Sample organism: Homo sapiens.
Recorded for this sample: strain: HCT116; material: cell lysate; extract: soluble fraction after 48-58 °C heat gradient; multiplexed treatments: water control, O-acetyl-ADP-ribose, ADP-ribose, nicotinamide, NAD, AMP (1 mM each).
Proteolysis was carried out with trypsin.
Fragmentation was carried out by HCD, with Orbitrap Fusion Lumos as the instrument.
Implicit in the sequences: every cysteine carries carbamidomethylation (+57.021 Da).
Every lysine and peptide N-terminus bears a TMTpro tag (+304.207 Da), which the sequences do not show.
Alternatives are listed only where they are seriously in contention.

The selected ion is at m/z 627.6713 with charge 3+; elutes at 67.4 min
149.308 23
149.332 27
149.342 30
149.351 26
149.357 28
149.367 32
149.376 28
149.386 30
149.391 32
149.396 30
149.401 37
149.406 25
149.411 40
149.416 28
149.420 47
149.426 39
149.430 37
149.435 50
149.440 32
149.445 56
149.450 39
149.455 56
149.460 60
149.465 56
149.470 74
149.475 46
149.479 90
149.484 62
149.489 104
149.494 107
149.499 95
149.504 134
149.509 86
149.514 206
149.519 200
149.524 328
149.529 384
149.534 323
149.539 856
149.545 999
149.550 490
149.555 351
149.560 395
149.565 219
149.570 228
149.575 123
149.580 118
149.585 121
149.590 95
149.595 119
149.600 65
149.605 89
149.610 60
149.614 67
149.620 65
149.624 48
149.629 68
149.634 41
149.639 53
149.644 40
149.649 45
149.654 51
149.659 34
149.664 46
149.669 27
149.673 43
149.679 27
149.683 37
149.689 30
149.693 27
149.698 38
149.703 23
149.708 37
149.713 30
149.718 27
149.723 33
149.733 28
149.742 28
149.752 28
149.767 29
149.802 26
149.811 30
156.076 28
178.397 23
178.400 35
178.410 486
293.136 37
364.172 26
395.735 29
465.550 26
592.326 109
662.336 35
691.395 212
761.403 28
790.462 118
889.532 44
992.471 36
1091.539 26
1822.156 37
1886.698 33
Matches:
- GTEVVVCAVNALAHH, probability 0.90
Molecular formula: C75[13C]7H134N22[15N]2O24S
Precursor error: +1.1 ppm
Explained intensity: 7%
Bonds covered: 9 of 14
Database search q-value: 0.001
Species: Homo sapiens
Observed mass: 1879.992 Da
Order taken from the database: G1-E3, C7-A8, N10-L12
Fragment assignments:
ion	m/z
b4	691.40
b5	790.46
b3	592.33
b6	889.53
y2	293.14
y9	992.47
y6	662.34
y7	761.40
y1	156.08
y3	364.17
y10	1091.54